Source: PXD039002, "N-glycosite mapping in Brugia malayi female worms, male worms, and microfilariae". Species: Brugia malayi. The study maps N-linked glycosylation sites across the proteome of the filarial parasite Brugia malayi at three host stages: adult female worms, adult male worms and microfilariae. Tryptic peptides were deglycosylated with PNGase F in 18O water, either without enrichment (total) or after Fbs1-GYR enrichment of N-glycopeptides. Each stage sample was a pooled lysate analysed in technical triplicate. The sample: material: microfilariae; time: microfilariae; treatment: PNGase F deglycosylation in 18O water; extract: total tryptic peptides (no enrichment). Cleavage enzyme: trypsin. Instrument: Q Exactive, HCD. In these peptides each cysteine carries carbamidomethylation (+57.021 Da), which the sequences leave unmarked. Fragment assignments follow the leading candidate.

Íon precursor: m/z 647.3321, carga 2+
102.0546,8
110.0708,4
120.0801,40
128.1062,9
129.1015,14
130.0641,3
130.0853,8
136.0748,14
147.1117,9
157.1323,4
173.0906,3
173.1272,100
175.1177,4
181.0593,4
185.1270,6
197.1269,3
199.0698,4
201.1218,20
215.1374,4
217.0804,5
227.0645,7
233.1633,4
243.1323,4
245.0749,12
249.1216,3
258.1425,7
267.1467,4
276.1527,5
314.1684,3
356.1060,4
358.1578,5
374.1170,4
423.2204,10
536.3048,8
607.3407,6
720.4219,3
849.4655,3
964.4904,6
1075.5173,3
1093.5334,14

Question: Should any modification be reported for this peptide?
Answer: No modifications to list.

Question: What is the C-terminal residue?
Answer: Residue: lysine (K).

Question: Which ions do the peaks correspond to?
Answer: a2 (173.1272), imm. F (120.0801), b2 (201.1218), y1-H2O (129.1015), y9 (1093.5334), int(ED) (245.0749), y3 (423.2204), y1 (147.1117), imm. E (102.0546), y1-NH3 (130.0853), y4 (536.3048), int(ED-H2O) (227.0645), y2-H2O (258.1425), y5 (607.3407), int(LA) (185.1270), y8 (964.4904), int(ED-CO) (217.0804), int(IED) (358.1578), y2 (276.1527), int(EDE) (374.1170), int(IE) (243.1323), int(LA-CO) (157.1323), int(EDE-H2O) (356.1060), int(IE-CO) (215.1374), y7 (849.4655), y9-H2O (1075.5173), int(ELA) (314.1684), y6 (720.4219)

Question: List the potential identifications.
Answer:
  SIEDELALFEK	99%

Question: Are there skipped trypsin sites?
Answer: None were missed.

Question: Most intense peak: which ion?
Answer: The ion a2 accounts for m/z 173.1272: the first 2 residues (SI), charge 1+, minus CO.

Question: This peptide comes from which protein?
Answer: RNA-binding protein 42 (bma-rbm-42, A0A1P6CAB8), residues 8 to 18.